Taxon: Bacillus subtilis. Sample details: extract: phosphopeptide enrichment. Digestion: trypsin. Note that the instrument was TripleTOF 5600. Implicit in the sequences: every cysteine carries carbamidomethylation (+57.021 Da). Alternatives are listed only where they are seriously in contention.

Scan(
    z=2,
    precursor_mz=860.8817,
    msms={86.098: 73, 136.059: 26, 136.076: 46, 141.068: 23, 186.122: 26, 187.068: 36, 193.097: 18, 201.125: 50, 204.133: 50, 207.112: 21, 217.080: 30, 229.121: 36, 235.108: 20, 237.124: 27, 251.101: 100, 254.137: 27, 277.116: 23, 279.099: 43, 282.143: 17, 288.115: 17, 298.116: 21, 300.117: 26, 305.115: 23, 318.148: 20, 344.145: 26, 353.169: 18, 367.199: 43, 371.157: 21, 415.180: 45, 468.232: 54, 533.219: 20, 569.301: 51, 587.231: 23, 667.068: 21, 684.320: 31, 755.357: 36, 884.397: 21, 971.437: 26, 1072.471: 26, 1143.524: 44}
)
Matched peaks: 204.133 -> y2; 367.199 -> y3; 569.301 -> y5; 684.320 -> y6; 755.357 -> y7; 884.397 -> y8; 971.437 -> y9; 1072.471 -> y10; 1143.524 -> y11; 187.068 -> b2; 415.180 -> b4; 186.122 -> y2-H2O; 282.143 -> b3-H2O; 207.112 -> int YA-CO; 217.080 -> int SE; 235.108 -> int YA; 251.101 -> int DY-CO; 279.099 -> int DY; 344.145 -> int DID; 86.098 -> imm L/I; 136.076 -> imm Y
Proposed peptide: ADIDYATSEADTTYGK (99%)
Modifications: none
Monoisotopic mass: 1719.7475 Da
Protein match: Small ribosomal subunit protein uS3 (rpsC, P21465)
Order taken from the database: A1-D2, I3-D4, G15-K16